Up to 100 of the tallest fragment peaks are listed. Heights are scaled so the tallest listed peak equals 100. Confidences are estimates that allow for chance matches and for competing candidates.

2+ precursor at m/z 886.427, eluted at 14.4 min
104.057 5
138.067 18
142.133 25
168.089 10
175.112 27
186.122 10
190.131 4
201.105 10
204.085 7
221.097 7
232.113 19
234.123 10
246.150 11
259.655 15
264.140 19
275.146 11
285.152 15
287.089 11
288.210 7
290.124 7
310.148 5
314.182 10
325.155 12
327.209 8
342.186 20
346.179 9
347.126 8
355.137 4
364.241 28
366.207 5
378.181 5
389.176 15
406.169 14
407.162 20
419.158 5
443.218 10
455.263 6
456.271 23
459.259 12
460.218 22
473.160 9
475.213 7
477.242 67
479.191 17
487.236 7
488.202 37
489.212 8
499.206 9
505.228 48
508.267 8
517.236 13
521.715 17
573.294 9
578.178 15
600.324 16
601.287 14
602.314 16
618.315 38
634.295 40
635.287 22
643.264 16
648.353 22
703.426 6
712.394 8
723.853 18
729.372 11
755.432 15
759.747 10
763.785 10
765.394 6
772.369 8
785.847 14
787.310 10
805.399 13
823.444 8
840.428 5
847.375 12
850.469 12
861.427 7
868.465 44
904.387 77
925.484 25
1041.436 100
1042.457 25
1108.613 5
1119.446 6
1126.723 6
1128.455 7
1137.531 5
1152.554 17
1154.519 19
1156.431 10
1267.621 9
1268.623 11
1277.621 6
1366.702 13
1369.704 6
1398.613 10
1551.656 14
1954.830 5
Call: YGANVIIHGPDMEEAR
Certainty: firm, 99%
Modified residues: none; Chemical formula: C76H118N22O25S; Explained intensity: 50%; Cleavages seen: 11 of 15; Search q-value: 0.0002; Protein: Serine racemase (409058, A0A7M7R311); Position in protein: 176-191; Termini: one end was not made by the enzyme
Fragment ions:
y1 175.112
y2 246.150
y5 635.287
y7 847.375
y8 904.387
y9 1041.436
y10 1154.519
y11 1267.621
y11²⁺ 634.295
y12 1366.702
b2 221.097
b4 406.169
b5 505.228
b6 618.315
b8 868.465
b9 925.484
b11 1137.531
b12 1268.623
b5-H2O 487.236
b5-NH3 488.202
b6-H2O 600.324
b6-NH3 601.287
b8-H2O 850.469
a3 264.140
a4 378.181
a5 477.242
int ANV 285.152
int HGPD 407.162
int PDME 473.160
b5-NH3 M+1 489.212
y9 M+1 1042.457

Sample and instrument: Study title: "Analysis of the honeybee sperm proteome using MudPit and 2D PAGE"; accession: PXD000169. Organism(s): Apis mellifera. Sample details: material: sperm; time: adult male, 2-3 weeks after emergence; method: MudPIT, strong cation exchange then C18, Agilent QTOF. The protease used was trypsin.